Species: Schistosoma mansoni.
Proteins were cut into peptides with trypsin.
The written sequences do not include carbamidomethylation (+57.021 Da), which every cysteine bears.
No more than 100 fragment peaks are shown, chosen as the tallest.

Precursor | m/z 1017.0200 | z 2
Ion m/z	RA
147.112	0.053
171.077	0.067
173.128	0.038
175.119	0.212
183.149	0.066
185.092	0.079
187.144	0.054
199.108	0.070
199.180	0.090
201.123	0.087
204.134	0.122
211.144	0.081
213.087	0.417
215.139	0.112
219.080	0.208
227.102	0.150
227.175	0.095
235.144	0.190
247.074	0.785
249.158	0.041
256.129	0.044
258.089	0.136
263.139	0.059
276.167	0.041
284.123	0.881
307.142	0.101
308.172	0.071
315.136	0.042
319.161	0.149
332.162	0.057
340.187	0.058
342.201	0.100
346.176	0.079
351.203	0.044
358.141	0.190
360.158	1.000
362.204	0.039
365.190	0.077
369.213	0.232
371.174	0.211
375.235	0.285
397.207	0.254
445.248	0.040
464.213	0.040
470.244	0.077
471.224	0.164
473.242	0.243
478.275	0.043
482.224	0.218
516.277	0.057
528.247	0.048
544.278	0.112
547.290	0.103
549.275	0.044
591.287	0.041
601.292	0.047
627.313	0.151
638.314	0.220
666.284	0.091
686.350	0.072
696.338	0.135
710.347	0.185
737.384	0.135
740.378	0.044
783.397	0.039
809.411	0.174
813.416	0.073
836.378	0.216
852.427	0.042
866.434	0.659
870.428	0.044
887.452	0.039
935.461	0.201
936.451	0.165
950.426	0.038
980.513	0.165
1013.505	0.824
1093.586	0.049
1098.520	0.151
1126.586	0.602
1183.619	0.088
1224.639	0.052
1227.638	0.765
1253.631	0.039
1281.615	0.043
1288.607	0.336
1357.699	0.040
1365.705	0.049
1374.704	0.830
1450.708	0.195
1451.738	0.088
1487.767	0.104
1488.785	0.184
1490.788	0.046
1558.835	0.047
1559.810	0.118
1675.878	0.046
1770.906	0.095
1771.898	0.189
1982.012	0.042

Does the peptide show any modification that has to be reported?
No modifications to list.

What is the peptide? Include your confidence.
VYPDALFTLFGVYGDVTR (confidence 99%)

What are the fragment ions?
| m/z | ion |
|---|---|
| 175.119 | y1 |
| 235.144 | a2 |
| 263.139 | b2 |
| 276.167 | y2 |
| 284.123 | PDA internal |
| 375.235 | y3 |
| 397.207 | PDAL internal |
| 528.247 | b5-H2O |
| 544.278 | PDALF internal |
| 710.347 | y6 |
| 809.411 | y7 |
| 866.434 | y8 |
| 1013.505 | y9 |
| 1126.586 | y10 |
| 1224.639 | b11 |
| 1227.638 | y11 |
| 1374.704 | y12 |
| 1558.835 | y14 |
| 1770.906 | y16 |
| 1771.898 | y16 M+1 |